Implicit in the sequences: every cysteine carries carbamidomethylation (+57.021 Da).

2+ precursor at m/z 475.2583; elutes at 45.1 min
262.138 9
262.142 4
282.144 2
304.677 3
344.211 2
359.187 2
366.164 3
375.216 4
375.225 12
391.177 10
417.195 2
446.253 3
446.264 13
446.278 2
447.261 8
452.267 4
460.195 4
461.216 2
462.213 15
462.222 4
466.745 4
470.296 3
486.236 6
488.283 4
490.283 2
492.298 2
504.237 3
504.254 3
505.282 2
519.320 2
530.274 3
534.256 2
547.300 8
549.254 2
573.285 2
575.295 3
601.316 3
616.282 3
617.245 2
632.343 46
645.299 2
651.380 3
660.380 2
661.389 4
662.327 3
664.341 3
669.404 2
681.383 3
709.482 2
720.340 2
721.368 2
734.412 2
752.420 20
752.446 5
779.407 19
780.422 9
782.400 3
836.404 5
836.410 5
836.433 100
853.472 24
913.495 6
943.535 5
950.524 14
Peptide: LGFWAIDK, 0.99
PTMs: none | Formula: C47H68N10O11 | Monoisotopic mass: 948.5069 Da | Error: -5.1 ppm | Explained intensity: 54% | Precursor neutral mass: 948.502 Da | Stretches of unproven order: D7-K8
Identified fragments: {"262.138": "y2", "375.225": "y3", "391.177": "int(GFW)", "446.264": "y4", "462.213": "int(GFWA)", "466.745": "parent-NH3^2", "486.236": "int(WAID)", "504.254": "b4", "547.300": "a5", "575.295": "b5", "632.343": "y5", "779.407": "y6", "836.433": "y7"}

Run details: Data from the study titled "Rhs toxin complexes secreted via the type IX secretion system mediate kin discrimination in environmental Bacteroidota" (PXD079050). Organism: Chryseobacterium nematophagum. Sample details: material: culture supernatant (secreted proteins); time: overnight culture; extract: TCA precipitation. Protease: trypsin. MS used: timsTOF HT.